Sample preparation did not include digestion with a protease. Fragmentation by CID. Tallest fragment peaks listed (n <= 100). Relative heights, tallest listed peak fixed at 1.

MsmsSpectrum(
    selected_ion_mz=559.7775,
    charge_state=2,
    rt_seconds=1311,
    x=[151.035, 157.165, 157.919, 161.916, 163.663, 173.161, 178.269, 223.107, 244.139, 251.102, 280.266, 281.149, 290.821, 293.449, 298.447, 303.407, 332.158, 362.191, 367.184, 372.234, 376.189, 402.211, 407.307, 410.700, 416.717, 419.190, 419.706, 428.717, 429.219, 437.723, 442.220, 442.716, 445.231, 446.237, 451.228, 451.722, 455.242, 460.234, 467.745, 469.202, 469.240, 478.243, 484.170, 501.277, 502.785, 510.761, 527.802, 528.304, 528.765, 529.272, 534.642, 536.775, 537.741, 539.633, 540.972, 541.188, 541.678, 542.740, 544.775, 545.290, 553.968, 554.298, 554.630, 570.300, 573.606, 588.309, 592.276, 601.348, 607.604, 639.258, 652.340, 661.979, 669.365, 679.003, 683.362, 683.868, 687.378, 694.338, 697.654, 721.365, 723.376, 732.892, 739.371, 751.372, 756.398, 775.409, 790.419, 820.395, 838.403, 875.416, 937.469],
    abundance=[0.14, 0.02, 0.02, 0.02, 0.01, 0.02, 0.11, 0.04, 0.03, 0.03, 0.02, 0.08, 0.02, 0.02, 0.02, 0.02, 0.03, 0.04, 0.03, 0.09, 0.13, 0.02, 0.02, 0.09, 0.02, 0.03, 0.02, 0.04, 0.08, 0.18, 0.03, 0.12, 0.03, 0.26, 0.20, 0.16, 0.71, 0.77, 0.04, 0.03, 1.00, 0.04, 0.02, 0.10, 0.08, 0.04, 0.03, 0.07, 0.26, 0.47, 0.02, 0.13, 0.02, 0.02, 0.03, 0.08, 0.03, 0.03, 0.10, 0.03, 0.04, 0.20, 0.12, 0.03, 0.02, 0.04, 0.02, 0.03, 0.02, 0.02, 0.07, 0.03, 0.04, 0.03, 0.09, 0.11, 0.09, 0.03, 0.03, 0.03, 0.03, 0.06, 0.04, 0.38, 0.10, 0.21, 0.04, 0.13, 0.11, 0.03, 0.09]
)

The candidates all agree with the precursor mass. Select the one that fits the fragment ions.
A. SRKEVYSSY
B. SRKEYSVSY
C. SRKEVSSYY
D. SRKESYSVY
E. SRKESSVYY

D, i.e. SRKESYSVY.

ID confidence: 0.99
Fragment ions:
244.14,b2
281.15,y2
367.18,b6-H2O^2
372.23,b3
376.19,b6^2
410.70,b7-H2O^2
419.71,b7^2
460.23,b8-H2O^2
469.24,b8^2
501.28,b4
570.30,b5-H2O
588.31,b5
723.38,a6
751.37,b6
820.40,b7-H2O
838.40,b7
875.42,y7
937.47,b8